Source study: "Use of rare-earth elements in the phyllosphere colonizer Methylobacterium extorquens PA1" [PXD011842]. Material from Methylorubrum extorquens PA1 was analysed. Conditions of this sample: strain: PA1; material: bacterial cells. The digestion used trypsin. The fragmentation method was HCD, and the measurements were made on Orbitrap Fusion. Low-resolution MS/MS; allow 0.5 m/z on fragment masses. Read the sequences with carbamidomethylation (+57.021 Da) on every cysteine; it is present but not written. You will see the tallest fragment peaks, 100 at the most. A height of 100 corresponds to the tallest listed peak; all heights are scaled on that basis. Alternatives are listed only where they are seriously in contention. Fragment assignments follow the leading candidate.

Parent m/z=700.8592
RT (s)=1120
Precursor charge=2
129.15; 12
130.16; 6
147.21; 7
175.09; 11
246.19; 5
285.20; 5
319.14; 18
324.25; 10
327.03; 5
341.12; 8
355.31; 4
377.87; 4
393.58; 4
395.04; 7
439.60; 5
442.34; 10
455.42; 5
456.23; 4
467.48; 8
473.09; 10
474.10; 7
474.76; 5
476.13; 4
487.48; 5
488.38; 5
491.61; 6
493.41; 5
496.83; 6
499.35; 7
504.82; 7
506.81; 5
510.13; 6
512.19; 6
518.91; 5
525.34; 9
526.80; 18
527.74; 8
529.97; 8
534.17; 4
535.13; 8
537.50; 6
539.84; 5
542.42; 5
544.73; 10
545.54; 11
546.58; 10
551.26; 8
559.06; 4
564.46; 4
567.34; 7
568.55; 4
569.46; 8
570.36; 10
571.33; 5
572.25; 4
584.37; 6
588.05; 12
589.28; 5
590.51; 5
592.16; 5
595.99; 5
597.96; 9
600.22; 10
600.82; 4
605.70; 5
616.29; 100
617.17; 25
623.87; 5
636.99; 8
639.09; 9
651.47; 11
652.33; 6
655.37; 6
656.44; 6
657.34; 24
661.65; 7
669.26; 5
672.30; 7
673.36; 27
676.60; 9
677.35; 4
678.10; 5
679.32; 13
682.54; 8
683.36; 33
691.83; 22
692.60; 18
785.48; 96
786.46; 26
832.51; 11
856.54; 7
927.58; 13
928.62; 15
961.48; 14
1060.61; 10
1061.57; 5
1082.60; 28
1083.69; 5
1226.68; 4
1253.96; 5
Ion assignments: 175.09 is y1, 319.14 is y3, 324.25 is b3-NH3, 341.12 is b3, 545.54 is y5, 551.26 is b5-H2O, 569.46 is b5, 570.36 is b11^2, 616.29 is y6, 617.17 is y6 M+1, 691.83 is precursor-H2O^2, 785.48 is b7, 786.46 is b7 M+1, 832.51 is y8, 856.54 is b8, 961.48 is y9, 1060.61 is y10, 1061.57 is y10 M+1, 1082.60 is b10, 1083.69 is b10 M+1, 1226.68 is b12
Top hit: LARVETDAPEGSR
ID confidence: 0.99
Mods: none | Backbone bonds with an ion: 8 of 12 | From protein: Beta sliding clamp (BK022_04225, A0A1S1P3S5) | Residues: 182-194 | Taxon: Methylorubrum extorquens | Observed mass: 1399.704 Da | Order not fixed by the main ion series: L1-R3, T6-D7, P9-E10